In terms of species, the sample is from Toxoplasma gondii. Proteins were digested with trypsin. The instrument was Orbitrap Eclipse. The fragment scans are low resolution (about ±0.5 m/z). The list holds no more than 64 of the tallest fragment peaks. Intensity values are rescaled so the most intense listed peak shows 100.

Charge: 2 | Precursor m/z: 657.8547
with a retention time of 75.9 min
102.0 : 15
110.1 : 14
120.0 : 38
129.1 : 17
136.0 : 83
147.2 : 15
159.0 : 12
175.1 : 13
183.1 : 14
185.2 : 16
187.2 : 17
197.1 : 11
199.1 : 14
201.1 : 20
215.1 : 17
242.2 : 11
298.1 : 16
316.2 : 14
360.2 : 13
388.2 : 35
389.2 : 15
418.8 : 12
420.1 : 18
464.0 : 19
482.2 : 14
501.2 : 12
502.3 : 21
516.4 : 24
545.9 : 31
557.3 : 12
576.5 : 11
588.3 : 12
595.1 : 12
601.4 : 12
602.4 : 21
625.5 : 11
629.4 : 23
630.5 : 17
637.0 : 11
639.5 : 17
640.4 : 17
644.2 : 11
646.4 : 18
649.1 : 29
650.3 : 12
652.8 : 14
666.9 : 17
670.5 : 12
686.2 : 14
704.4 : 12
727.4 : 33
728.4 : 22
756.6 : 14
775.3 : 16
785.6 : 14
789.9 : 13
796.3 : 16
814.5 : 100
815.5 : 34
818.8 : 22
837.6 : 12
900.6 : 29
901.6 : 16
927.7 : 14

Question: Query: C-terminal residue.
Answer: Residue: arginine (R).

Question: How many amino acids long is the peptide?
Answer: Residues: 14.

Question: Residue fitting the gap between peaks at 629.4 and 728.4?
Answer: The peaks are 99.0 apart, matching valine (V) with residue mass 99.1.

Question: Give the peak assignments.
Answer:
- y1, 175.1
- a2, 187.2
- b2-H2O, 197.1
- b2, 215.1
- b3-H2O, 298.1
- b3, 316.2
- y4, 388.2
- a5, 502.3
- y6, 516.4
- y7, 629.4
- precursor-H2O++, 649.1
- y8, 728.4
- y9, 785.6
- y10, 900.6
- y10 isotope, 901.6

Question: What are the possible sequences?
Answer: DVTVDGVLGAVGGR (very strong, 99%)

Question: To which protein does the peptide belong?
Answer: Cupin domain-containing protein (TGME49_213040, S8F8V9), residues 1482 to 1495.

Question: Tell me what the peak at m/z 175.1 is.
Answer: mz=175.1; ion=y1; description=the last residue (R), charge 1+

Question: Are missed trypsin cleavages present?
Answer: No missed sites.

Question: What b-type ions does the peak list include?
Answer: b2 and b3.